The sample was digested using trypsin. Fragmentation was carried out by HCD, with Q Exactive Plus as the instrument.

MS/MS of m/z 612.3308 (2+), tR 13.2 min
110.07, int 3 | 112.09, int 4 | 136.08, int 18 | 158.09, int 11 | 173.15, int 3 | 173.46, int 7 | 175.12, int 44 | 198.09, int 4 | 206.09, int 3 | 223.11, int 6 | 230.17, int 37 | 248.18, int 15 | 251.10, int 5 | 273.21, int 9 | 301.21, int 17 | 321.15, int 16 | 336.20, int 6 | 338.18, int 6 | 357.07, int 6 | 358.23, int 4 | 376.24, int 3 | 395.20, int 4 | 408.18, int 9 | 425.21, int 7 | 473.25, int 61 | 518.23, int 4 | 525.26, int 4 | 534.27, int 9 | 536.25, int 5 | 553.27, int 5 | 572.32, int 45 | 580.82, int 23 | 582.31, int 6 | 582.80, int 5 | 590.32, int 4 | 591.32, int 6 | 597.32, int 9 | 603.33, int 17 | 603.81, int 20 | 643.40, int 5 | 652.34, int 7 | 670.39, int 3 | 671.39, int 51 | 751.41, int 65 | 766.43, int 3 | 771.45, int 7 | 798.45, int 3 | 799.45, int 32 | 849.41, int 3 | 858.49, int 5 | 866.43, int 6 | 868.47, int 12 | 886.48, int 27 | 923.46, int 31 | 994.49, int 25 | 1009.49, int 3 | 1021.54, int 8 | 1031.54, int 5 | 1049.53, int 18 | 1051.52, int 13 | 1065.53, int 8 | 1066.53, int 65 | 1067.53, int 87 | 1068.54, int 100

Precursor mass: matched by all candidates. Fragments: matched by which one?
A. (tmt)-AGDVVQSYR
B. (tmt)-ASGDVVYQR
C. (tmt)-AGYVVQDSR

Selected: A, (tmt)-AGDVVQSYR. Matched b and y ions by option: 15 for A, 4 for B and 6 for C.

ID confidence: 99%
Labelled peaks: 112.09 = imm. R-NH3, 136.08 = imm. Y, 158.09 = y1-NH3, 175.12 = y1, 223.11 = int SY-CO, 230.17 = intact tag, 251.10 = int SY, 273.21 = a1, 301.21 = b1, 321.15 = y2-NH3, 338.18 = y2, 358.23 = b2, 408.18 = y3-NH3, 425.21 = y3, 473.25 = b3, 536.25 = y4-NH3, 553.27 = y4, 572.32 = b4, 603.33 = p-H2O²⁺, 603.81 = p-NH3²⁺, 643.40 = a5, 652.34 = y5, 671.39 = b5, 751.41 = y6, 771.45 = a6, 799.45 = b6, 849.41 = y7-NH3, 858.49 = a7, 866.43 = y7, 868.47 = b7-H2O, 886.48 = b7, 923.46 = y8, 1031.54 = b8-H2O